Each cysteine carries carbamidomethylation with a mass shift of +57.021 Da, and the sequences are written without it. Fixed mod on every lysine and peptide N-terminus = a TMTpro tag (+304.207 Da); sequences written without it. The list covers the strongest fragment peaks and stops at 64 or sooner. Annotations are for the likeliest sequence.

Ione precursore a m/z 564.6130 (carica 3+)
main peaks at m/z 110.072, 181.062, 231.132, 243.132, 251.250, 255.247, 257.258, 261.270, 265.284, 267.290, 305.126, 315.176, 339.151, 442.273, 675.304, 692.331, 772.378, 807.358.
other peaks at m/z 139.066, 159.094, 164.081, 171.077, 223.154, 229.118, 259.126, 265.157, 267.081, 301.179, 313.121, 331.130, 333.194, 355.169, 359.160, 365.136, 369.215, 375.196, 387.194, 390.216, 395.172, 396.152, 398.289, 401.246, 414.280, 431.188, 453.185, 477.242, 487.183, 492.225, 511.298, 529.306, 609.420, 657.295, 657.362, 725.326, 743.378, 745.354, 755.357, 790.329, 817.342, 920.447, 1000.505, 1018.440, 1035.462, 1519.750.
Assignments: {"390.216": "y3", "477.242": "y4", "692.331": "y6", "807.358": "y7", "920.447": "y8", "1035.462": "y9", "442.273": "b1", "529.306": "b2", "265.157": "b2(2+)", "657.362": "b3", "772.378": "b4", "1000.505": "b6", "675.304": "y6-17", "790.329": "y7-17", "395.172": "y7-18(2+)", "1018.440": "y9-17", "511.298": "b2-18", "755.357": "b4-17", "414.280": "a1", "431.188": "internal QSSQ", "110.072": "immonium H"}
Rank 1: HSQDLDQSSQSR (prob. 99%)
Organism: Cricetulus griseus
Neutral mass: 1690.817 Da
Residues the ladder does not order: Q7-S8, Q10-R12

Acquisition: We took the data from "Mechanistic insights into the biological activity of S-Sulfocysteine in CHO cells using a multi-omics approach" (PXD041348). Origin (species): Cricetulus griseus. The sample: run type: fraction series; strain: CHO-K1 GS; material: cells; extract: tryptic peptides, high pH reversed-phase fraction; fraction: fraction 1. Proteins were subjected to digestion with trypsin. The instrument in this experiment was timsTOF Pro.